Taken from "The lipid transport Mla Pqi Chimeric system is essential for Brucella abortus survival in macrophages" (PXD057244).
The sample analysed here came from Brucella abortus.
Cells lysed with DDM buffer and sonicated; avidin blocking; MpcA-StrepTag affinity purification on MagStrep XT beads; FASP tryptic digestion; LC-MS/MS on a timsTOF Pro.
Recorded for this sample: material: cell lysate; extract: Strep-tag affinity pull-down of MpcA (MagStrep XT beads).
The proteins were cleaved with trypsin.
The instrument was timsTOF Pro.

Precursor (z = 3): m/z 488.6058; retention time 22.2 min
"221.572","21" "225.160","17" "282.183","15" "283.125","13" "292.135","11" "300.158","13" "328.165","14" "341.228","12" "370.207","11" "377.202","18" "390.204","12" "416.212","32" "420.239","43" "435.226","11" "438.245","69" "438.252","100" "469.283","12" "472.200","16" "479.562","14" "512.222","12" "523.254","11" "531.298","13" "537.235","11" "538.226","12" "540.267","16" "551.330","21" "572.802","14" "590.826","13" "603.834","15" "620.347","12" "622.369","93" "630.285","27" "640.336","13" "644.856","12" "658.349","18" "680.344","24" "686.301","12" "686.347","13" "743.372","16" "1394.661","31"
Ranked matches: {"LGSTGVGNGVAIPHGK": "90%"}
Formula: C63H106N20O20; Monoisotopic mass: 1462.7892 Da; Matched intensity: 34%; Cleavages seen: 7 of 15; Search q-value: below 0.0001; Protein match: PtsN, PTS system, nitrogen regulatory IIA component (ptsN, Q57FL5); Location: 53-68; Taxon: Brucella abortus; Neutral mass: 1462.796 Da
Marked peaks: int(AIP) (282.183), b(5) (416.212), y(4) (438.245), y(5) (551.330), y(13)++ (603.834), y(6) (622.369), a(8) (658.349), b(8) (686.347), b(9) (743.372)